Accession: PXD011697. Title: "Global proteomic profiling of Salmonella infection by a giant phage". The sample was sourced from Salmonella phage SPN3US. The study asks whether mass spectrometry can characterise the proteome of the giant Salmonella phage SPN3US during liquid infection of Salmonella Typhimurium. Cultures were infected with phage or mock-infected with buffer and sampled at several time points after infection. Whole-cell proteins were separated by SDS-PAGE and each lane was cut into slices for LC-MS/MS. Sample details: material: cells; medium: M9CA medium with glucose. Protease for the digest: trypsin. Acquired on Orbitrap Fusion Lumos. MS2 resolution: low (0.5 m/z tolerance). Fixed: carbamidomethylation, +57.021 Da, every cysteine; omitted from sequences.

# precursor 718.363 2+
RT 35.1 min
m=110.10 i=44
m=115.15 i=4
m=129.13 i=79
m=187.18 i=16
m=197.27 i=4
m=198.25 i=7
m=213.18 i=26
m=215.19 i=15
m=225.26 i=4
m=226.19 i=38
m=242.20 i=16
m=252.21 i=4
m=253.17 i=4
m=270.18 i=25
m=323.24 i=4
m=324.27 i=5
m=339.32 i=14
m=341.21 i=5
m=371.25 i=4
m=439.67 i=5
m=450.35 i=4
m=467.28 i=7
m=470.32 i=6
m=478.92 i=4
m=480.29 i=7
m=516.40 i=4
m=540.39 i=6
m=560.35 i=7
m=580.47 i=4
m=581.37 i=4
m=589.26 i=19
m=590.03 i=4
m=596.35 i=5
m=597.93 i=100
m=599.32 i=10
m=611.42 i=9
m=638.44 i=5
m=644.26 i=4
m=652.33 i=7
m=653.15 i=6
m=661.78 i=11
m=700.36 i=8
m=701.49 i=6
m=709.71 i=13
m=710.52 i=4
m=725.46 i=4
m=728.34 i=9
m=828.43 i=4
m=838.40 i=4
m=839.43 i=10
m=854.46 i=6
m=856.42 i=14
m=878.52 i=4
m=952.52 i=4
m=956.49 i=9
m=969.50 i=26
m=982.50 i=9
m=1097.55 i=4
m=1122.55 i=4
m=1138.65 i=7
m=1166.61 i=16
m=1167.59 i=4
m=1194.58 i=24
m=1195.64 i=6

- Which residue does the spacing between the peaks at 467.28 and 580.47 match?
  Observed difference: 113.19. Matching residue: leucine or isoleucine (L/I). Residue mass: 113.08.

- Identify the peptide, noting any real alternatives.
  LKPQIQEEEQHG, probability 99%

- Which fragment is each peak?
  213.18 y2, 341.21 y3, 470.32 y4, 599.32 y5, 728.34 y6, 856.42 y7, 969.50 y8, 1097.55 y9, 1194.58 y10, 597.93 y10++, 661.78 y11++, 242.20 b2, 339.32 b3, 467.28 b4, 580.47 b5, 323.24 y3-H2O, 324.27 y3-NH3, 838.40 y7-H2O, 839.43 y7-NH3, 952.52 y8-NH3, 225.26 b2-NH3, 450.35 b4-NH3, 709.71 precursor-H2O++, 110.10 immonium H, 1195.64 y10 isotope